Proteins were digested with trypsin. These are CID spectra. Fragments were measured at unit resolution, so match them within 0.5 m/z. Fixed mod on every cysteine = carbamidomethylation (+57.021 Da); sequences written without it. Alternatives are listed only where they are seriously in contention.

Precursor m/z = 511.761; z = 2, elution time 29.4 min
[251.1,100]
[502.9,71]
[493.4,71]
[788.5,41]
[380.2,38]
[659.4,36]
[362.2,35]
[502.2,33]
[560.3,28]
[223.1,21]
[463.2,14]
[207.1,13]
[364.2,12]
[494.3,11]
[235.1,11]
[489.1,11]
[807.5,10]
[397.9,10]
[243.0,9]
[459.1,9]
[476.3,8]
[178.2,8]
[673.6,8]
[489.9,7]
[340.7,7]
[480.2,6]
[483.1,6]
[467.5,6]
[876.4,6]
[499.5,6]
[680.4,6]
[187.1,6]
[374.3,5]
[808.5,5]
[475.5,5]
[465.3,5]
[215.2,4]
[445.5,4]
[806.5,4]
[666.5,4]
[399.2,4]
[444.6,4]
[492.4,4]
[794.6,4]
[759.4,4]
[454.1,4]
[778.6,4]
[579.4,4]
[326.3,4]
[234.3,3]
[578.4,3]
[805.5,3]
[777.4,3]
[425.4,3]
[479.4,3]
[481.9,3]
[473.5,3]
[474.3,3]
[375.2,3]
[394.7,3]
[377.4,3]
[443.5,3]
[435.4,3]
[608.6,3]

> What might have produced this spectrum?
AYEVGQEVK [0.99]

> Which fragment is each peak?
207.1 -> a2 | 235.1 -> b2 | 364.2 -> b3 | 375.2 -> y3 | 394.7 -> y7++ | 463.2 -> b4 | 476.3 -> y8++ | 502.9 -> precursor-H2O++ | 560.3 -> y5 | 659.4 -> y6 | 759.4 -> b7-H2O | 777.4 -> b7 | 788.5 -> y7 | 876.4 -> b8

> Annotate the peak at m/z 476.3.
Ion: y8++. m/z: 476.3. Corresponds to the last 8 residues (YEVGQEVK), charge 2+.